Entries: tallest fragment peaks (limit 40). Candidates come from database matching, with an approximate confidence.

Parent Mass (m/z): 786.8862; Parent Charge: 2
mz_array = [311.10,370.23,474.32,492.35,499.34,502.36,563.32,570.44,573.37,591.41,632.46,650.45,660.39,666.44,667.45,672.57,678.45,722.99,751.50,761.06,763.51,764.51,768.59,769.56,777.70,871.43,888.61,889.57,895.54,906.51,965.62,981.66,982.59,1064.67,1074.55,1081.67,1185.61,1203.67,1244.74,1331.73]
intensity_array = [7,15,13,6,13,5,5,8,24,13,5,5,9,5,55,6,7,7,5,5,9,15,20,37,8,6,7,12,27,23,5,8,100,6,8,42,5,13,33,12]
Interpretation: GATVYVSNNPAEQGR(+10.01) [99%]
Monoisotopic mass: 1571.7568 Da | Mass error: +0.7 ppm | Share of listed intensity explained: 81% | Backbone bonds with an ion: 11 of 14 | Protein's organism: Staphylococcus aureus | Measured neutral mass: 1571.758 Da
Labelled peaks: y3 at 370.23, b5-H2O at 474.32, b5 at 492.35, y4 at 499.34, a6 at 563.32, y5 at 570.44, b6-H2O at 573.37, b6 at 591.41, b7-H2O at 660.39, y6 at 667.45, y12++ at 672.57, b7 at 678.45, y13++ at 722.99, y7-H2O at 763.51, y7-NH3 or a8 at 764.51, b9-H2O at 888.61, b9-NH3 at 889.57, y8 at 895.54, b9 at 906.51, y9-NH3 at 965.62, y9 at 982.59, y10-NH3 at 1064.67, b11 at 1074.55, y10 at 1081.67, b12-H2O at 1185.61, b12 at 1203.67, y11 at 1244.74, b13 at 1331.73

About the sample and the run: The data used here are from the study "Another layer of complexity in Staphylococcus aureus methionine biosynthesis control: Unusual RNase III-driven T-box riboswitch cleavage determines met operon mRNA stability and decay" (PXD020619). The specimen is from Staphylococcus aureus subsp. aureus str. Newman. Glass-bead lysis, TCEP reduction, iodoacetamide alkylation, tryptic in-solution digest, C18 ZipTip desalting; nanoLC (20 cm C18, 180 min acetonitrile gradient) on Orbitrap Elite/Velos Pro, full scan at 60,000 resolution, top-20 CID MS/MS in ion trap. Conditions of this sample: strain: Newman; material: cells; medium: chemically defined medium without methionine; treatment: methionine addition after methionine deprivation; dose: 10 mM methionine. The protease used was trypsin. Fragment m/z values are accurate only to about 0.5.